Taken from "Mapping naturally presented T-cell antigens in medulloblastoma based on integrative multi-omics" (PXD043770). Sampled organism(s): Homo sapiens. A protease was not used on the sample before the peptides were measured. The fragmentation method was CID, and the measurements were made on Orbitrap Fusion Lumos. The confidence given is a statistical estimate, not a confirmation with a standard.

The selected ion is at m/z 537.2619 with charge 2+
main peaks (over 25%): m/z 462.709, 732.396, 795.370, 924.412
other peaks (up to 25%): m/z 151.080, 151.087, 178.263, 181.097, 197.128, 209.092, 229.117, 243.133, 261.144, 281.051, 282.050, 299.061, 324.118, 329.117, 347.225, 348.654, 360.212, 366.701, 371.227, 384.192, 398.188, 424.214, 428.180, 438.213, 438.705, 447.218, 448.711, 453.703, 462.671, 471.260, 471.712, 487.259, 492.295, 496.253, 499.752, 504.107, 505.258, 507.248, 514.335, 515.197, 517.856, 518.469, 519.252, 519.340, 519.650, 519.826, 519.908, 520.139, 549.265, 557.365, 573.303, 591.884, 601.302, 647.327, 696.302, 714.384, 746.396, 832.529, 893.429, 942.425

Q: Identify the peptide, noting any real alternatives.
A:
1. EPDPKM[Oxidation]VEL, 99%

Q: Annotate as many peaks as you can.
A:
  924.412 b8-H2O
  462.709 b8-H2O++
  795.370 b7-H2O
  732.396 y6
  324.118 b3-H2O
  243.133 y2-H2O
  696.302 b6-H2O
  601.302 int PKM[Oxidation]VE
  366.701 y6++
  209.092 b2-H2O
  261.144 y2
  424.214 y7++
  507.248 y4
  549.265 b5-H2O
  229.117 int VE
  714.384 y6-H2O
  398.188 b7-H2O++
  360.212 y3
  348.654 b6-H2O++
  471.712 b8++
  942.425 b8

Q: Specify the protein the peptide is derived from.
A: Protein unc-45 homolog A (UNC45A, Q9H3U1), residues 604 to 612.

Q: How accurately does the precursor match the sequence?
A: theoretical_mz=537.2628; error=-1.7 ppm.

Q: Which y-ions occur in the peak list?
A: y2, y3, y4, y6 and y7.

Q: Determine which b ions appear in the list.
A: b8.